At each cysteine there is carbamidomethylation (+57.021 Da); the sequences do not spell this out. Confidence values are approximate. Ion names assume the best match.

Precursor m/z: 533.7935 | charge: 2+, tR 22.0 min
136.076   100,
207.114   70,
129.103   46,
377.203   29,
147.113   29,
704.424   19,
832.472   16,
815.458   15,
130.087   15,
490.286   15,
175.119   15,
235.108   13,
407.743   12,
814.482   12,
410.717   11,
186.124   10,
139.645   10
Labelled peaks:
147.11 y1
377.20 y3
490.29 y4
704.42 y6
832.47 y7
235.11 b2
129.10 y1-H2O
130.09 y1-NH3
815.46 y7-NH3
407.74 y7-H2O²⁺
207.11 a2
136.08 Imm-Y
Sequence: AYQTIITEK, 99%
Error: +1.7 ppm; Backbone bonds with an ion: 5 of 8; Stretches of unproven order: A1-Y2, T4-I5, T7-E8

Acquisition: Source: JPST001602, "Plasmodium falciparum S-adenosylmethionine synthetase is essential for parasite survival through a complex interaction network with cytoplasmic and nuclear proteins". Conditions of this sample: organism: Plasmodium falciparum; strain: NF54; extract: streptavidin pull-down of biotinylated proteins; method: nanoLC-MS/MS Orbitrap Exploris 480 DDA positive mode. Cleavage enzyme: trypsin. The technique used to fragment the peptides was HCD.